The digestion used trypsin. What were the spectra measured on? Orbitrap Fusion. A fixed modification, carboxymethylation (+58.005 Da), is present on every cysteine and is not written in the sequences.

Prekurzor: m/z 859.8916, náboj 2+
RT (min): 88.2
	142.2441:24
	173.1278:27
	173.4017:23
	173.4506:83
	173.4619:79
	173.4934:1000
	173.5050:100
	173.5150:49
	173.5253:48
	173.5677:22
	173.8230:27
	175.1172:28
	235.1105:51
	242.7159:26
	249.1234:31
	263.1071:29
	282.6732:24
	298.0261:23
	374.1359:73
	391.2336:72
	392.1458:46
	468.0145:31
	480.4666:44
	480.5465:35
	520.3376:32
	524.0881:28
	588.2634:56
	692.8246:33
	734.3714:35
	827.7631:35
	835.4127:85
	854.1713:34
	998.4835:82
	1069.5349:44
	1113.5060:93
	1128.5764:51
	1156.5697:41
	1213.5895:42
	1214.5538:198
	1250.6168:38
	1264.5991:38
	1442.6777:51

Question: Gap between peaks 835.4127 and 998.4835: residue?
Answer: The interval measures 163.0708 and matches tyrosine (Y), residue mass 163.0633.

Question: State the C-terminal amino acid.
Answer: That is arginine (R).

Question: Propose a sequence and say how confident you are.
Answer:
1. EFDITDYTTDETLR (firm, 99%)

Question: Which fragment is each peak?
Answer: 1214.5538 -> y10, 1113.5060 -> y9, 835.4127 -> y7, 998.4835 -> y8, 374.1359 -> b3-18, 588.2634 -> b5-18, 1442.6777 -> y12, 392.1458 -> b3, 734.3714 -> y6, 249.1234 -> a2, 175.1172 -> y1

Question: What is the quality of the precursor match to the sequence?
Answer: The error is +0.2 ppm, given a calculated m/z of 859.8914.